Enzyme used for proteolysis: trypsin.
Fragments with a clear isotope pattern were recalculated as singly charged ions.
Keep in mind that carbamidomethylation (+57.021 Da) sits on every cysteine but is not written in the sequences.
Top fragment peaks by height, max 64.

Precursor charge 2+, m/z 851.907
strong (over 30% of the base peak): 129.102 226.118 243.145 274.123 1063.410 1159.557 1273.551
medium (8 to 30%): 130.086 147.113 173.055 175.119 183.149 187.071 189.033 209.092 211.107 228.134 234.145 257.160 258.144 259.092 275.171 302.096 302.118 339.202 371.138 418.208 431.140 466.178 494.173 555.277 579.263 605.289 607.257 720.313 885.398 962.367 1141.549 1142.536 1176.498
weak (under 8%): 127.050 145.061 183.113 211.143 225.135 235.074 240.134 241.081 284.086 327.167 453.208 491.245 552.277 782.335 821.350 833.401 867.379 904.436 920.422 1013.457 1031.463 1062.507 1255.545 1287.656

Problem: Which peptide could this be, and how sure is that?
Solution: [+27.9949]-CINKPGTALDNSEQK
Posterior probability: 0.90

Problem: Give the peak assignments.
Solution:
- y1-H2O, 129.102
- y1-NH3, 130.086
- y1, 147.113
- b1, 189.033
- y2-H2O, 257.160
- y2-NH3, 258.144
- a2, 274.123
- y2, 275.171
- b2, 302.118
- internal-PGTA, 327.167
- y4, 491.245
- internal-PGTALD, 555.277
- y5, 605.289
- y6, 720.313
- y7, 833.401
- y8, 904.436
- y10, 1062.507
- y11-H2O, 1141.549
- y11-NH3, 1142.536
- y11, 1159.557
- y12, 1287.656

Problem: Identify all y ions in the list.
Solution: y1, y2, y4, y5, y6, y7, y8, y10, y11 and y12.

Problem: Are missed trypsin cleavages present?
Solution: No.

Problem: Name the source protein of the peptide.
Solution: Mitochondrial import inner membrane translocase subunit (LOC118273167, A0A9R0D9X2, Spodoptera frugiperda), residues 45 to 59 (not unique: other genes encoding it, 2).